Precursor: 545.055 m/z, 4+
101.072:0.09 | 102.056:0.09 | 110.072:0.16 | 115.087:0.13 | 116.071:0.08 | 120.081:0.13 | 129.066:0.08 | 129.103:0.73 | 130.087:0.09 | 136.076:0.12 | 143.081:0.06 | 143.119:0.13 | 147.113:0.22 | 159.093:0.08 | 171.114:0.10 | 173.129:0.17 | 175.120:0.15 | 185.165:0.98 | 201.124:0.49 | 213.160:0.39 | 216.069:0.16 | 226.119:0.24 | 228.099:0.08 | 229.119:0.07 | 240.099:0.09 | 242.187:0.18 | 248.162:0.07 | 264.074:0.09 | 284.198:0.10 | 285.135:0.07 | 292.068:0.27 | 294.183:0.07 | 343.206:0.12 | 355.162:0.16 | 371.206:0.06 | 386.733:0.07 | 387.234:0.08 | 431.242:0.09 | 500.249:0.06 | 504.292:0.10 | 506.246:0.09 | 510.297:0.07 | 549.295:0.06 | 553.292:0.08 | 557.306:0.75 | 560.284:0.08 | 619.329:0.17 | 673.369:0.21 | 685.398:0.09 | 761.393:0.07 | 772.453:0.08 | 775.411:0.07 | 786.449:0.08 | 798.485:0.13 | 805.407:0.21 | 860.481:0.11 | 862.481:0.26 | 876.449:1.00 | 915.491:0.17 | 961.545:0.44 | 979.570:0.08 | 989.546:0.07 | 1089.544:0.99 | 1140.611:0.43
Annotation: {"147.113": "y1", "549.295": "y5", "171.114": "b2", "284.198": "b3", "129.103": "y1-H2O", "130.087": "y1-NH3", "201.124": "y2-NH3", "143.119": "a2", "120.081": "imm F", "136.076": "imm Y"}
Top candidate: AVILNGFLYADAPAVIPYAAK (60%)
Precursor neutral mass: 2176.191 Da

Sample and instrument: The sample was obtained from Bacillus subtilis subsp. subtilis str. 168. Conditions of this sample: strain: 168. For digestion, trypsin was used. The instrument in this experiment was Q Exactive.